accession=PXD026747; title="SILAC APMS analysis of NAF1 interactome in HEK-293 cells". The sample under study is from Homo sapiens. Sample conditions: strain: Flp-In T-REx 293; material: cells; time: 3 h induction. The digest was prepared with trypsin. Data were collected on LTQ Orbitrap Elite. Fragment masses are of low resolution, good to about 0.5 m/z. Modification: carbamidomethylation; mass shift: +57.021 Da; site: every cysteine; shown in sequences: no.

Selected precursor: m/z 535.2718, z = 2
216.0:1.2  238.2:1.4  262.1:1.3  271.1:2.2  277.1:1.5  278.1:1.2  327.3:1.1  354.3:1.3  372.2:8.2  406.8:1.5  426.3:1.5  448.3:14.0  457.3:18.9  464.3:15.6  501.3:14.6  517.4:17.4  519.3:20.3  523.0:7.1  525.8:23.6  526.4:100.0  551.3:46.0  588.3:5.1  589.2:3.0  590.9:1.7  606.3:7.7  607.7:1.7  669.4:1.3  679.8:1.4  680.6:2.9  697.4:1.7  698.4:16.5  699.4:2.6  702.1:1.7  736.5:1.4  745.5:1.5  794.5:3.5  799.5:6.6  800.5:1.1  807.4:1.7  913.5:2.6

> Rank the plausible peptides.
GVNTFSPEGR[+6.0201]
Confidence in the match: 99%
Lower-ranked matches: nothing close

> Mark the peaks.
y(2) 238.2
b(3) 271.1
b(4) 372.2
y(8)-H2O^2 448.3
y(8)^2 457.3
y(4) 464.3
b(5)-H2O 501.3
b(5) 519.3
parent-H2O^2 526.4
y(5) 551.3
b(6)-H2O 588.3
b(6) 606.3
y(6) 698.4
y(6) isotope 699.4
y(7) 799.5
y(7) isotope 800.5
y(8) 913.5

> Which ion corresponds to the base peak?
That peak, m/z 526.4, is parent-H2O^2: the whole peptide after loss of water.

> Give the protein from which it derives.
Proteasome subunit alpha type-5 (PSMA5, P28066), residues 11 to 20.

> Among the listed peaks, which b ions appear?
b3, b4, b5 and b6.